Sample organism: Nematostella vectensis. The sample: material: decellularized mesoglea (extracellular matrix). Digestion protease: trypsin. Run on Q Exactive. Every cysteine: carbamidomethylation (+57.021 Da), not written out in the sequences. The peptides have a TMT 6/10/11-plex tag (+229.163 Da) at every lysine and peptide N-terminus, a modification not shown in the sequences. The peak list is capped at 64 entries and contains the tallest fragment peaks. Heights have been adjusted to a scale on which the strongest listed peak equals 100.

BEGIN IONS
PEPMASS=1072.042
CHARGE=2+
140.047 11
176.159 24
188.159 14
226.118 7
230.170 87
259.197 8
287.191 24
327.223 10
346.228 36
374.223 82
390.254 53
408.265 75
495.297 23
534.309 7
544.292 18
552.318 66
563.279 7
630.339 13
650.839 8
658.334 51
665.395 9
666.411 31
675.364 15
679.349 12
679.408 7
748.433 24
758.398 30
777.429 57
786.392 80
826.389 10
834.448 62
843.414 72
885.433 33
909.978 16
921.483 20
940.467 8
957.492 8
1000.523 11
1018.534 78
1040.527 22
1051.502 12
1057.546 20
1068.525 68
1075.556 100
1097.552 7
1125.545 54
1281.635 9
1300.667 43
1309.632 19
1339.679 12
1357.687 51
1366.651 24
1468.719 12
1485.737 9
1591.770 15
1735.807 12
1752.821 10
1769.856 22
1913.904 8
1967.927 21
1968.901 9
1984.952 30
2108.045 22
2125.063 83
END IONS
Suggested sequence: GSP[Oxidation]GNQGPQGP[Oxidation]SGP[Oxidation]QGSK 75%; something else 25%
Precursor neutral mass: 2142.069 Da
Peak labels:
226.118  PQ internal
230.170  whole tag
259.197  a1
287.191  b1
346.228  a2
374.223  b2
544.292  b4
630.339  a5
650.839  y11 2+
658.334  b5
679.349  y12 2+
758.398  a6
786.392  b6
826.389  b7-NH3
843.414  b7
885.433  y16 2+
940.467  b8
1000.523  y8-H2O
1018.534  y8
1040.527  a9
1051.502  b9-NH3
1057.546  y9-H2O
1068.525  b9
1075.556  y9
1097.552  a10
1125.545  b10
1300.667  y11
1339.679  y12-H2O
1357.687  y12
1468.719  y13-NH3
1485.737  y13
1752.821  y16-NH3
1769.856  y16